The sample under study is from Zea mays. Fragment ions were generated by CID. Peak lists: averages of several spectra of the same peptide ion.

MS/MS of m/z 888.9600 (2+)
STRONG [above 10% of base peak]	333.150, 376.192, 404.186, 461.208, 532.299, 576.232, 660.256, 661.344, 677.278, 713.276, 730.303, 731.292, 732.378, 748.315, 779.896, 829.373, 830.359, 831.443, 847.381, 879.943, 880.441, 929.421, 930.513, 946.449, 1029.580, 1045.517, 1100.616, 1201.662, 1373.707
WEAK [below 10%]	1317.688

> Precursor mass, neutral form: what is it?
1775.905 Da, which is the difference m/z − 1.00728 multiplied by 2.

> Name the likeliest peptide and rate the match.
* FANAGDTAVVVAENTAVK	very strong

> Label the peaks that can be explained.
930.51: y9, 831.44: y8, 732.38: y7, 1029.58: y10, 847.38: b9, 1100.62: y11, 748.32: b8, 731.29: b8-NH3, 333.15: b3, 880.44: p-NH3++, 576.23: b6, 404.19: b4, 677.28: b7, 946.45: b10, 661.34: y6, 830.36: b9-NH3, 660.26: b7-NH3, 1201.66: y12, 779.90: y16++, 730.30: b8-H2O, 879.94: p-H2O++, 532.30: y5, 1373.71: y14, 376.19: a4, 929.42: b10-NH3, 461.21: b5, 1045.52: b11, 829.37: b9-H2O